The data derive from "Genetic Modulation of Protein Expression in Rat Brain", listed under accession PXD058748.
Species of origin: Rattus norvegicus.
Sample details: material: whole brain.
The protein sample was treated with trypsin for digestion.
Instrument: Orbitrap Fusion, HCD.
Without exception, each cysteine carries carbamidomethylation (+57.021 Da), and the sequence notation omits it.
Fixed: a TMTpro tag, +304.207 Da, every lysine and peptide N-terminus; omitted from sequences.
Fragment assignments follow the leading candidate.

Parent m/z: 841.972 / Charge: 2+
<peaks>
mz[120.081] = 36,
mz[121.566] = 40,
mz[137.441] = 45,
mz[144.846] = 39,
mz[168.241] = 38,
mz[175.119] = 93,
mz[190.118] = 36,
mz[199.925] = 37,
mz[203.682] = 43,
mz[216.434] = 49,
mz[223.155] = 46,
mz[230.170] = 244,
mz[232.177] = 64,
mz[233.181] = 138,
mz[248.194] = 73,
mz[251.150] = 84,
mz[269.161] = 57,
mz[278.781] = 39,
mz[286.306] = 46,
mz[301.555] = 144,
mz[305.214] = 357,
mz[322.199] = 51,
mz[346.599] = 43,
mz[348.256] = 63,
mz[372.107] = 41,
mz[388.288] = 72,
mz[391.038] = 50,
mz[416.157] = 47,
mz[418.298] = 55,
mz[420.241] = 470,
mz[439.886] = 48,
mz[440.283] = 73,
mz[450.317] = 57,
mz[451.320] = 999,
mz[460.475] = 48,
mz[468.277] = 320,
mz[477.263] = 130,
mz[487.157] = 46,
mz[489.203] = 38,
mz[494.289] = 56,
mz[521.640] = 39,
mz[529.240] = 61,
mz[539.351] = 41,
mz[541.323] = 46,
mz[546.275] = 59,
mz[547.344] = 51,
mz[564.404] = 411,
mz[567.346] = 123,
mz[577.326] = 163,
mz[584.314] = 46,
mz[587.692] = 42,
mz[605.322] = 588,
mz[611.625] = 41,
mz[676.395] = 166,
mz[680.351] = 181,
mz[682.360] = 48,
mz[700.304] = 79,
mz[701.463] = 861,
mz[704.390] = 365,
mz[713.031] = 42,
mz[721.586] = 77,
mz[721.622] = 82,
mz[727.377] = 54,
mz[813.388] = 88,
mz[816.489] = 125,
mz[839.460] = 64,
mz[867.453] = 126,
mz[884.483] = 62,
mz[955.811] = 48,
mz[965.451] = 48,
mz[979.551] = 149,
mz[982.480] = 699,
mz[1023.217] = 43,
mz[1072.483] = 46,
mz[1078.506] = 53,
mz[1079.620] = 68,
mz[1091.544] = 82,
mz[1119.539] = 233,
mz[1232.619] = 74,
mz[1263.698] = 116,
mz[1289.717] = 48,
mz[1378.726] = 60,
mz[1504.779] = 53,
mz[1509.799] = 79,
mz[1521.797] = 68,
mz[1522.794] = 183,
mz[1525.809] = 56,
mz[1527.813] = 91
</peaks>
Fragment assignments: y1+ at 451.32 | y2+ at 564.40 | y3+ at 701.46 | y4+ at 816.49 | y5+ at 979.55 | y8+ at 1263.70 | b1+ at 420.24 | b2+ at 477.26 | b3+ at 605.32 | b4+ at 704.39 | b5+ at 867.45 | b6+ at 982.48 | b7+ at 1119.54 | b8+ at 1232.62 | b6-NH3+ at 965.45 | a3+ at 577.33 | a4+ at 676.40 | a5+ at 839.46 | a7+ at 1091.54 | int(HL-CO) at 223.16 | int(HL) at 251.15 | int(YDH) at 416.16 | int(YDHL) at 529.24 | cleaved tag at 305.21
Interpretation: DGQVYDHLK
Match confidence: near certain, 99%
PTMs: only the fixed ones
Calculated monoisotopic mass: 1681.9285 Da
Protein: N-acylglucosamine 2-epimerase (Renbp, P51607)
Position in protein: 45-53
Organism: Rattus norvegicus